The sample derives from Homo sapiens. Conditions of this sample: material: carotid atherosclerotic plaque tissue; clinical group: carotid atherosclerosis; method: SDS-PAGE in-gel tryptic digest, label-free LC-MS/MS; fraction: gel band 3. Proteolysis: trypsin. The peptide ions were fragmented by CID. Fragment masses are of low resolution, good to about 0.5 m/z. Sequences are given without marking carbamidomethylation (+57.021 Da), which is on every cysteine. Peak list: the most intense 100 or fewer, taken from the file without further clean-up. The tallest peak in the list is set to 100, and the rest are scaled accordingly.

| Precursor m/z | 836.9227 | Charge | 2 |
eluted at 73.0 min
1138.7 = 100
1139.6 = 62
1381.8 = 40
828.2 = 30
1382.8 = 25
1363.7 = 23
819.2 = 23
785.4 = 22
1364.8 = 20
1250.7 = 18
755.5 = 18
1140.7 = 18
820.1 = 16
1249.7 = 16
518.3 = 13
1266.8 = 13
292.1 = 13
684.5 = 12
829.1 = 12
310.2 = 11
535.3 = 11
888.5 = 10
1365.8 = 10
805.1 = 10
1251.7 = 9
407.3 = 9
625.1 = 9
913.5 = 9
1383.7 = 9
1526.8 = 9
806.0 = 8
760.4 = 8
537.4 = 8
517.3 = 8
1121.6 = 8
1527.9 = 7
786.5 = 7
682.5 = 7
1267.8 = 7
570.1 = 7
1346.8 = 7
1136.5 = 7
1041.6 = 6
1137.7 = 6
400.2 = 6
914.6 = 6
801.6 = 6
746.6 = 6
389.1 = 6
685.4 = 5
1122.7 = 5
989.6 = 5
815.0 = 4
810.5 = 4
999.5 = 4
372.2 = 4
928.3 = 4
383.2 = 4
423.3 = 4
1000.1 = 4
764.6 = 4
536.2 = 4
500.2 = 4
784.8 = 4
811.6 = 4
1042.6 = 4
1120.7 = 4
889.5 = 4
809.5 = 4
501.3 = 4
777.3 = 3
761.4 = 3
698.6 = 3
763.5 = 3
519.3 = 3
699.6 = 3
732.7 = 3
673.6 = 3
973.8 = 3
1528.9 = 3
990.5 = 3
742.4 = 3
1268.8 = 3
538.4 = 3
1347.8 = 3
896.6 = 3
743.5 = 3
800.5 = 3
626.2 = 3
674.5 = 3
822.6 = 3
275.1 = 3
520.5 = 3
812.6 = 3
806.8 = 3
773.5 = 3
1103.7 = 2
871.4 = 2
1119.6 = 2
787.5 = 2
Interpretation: YKDQPQQTFNIYK
P(correct): 0.99
Modifications: none
Calculated monoisotopic mass: 1671.8257 Da
Precursor mass error: +3.1 ppm
Share of listed intensity explained: 71%
Cleavages seen: 12 of 12
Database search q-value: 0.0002
Protein: Stabilin-1 (STAB1, Q9NY15)
Neutral mass: 1671.831 Da
Fragment annotation: 310.2 (y2), 423.3 (y3), 537.4 (y4), 684.5 (y5), 785.4 (y6), 913.5 (y7), 1041.6 (y8), 1138.7 (y9), 1266.8 (y10), 1381.8 (y11), 755.5 (y12++), 292.1 (b2), 407.3 (b3), 535.3 (b4), 760.4 (b6), 888.5 (b7), 989.6 (b8), 1136.5 (b9), 1250.7 (b10), 1363.7 (b11), 1526.8 (b12), 896.6 (y7-NH3), 1120.7 (y9-H2O), 1121.6 (y9-NH3), 1249.7 (y10-NH3), 625.1 (y10-H2O++), 517.3 (b4-H2O), 518.3 (b4-NH3), 742.4 (b6-H2O), 871.4 (b7-NH3), 1119.6 (b9-NH3), 1346.8 (b11-NH3), 828.2 (parent-H2O++), 536.2 (b4 M+1), 538.4 (y4 M+1), 685.4 (y5 M+1), 761.4 (b6 M+1), 786.5 (y6 M+1), 889.5 (b7 M+1), 914.6 (y7 M+1), 990.5 (b8 M+1), 1042.6 (y8 M+1), 1122.7 (y9-NH3 M+1), 1139.6 (y9 M+1), 1251.7 (b10 M+1), 1267.8 (y10 M+1), 1347.8 (b11-NH3 M+1), 1364.8 (b11 M+1), 1382.8 (y11 M+1), 1527.9 (b12 M+1)